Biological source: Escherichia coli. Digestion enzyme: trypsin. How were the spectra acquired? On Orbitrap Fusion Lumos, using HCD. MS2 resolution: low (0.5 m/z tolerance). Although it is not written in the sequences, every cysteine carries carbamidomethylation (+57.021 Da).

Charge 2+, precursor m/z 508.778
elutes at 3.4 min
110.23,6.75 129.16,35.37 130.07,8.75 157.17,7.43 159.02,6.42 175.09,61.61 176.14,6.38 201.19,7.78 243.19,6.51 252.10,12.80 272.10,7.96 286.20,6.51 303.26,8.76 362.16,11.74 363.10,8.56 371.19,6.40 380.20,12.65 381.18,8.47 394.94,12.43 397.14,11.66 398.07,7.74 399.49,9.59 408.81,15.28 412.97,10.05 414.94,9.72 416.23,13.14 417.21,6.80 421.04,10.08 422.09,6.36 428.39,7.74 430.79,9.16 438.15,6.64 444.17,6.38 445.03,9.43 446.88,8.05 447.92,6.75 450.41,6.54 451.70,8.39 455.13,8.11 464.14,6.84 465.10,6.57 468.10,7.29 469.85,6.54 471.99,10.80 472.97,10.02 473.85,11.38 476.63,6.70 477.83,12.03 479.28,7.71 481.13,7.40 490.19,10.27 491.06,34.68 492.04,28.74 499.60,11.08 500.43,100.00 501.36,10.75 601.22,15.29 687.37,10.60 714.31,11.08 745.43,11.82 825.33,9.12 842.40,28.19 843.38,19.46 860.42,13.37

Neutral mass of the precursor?
The value is 1015.541 Da, the product of (m/z − 1.00728) and 2.

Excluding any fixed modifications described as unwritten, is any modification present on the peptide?
No, none to report.

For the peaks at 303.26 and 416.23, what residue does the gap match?
The residue matching the gap of 112.97 is leucine or isoleucine (L/I), residue mass 113.08.

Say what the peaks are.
[(175.09, "y1 +R"), (303.26, "y2 +K"), (416.23, "y3 +L"), (745.43, "y6 +AEE"), (860.42, "y7 +D"), (430.79, "y7^2+"), (272.10, "b2 +RD"), (601.22, "b5 +AEE"), (714.31, "b6 +L"), (842.40, "b7 +K"), (157.17, "y1-H2O"), (286.20, "y2-NH3"), (455.13, "b4-NH3"), (825.33, "b7-NH3"), (129.16, "a1"), (444.17, "a4"), (499.60, "parent-H2O^2+")]

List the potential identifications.
- RDAEELKR | 99%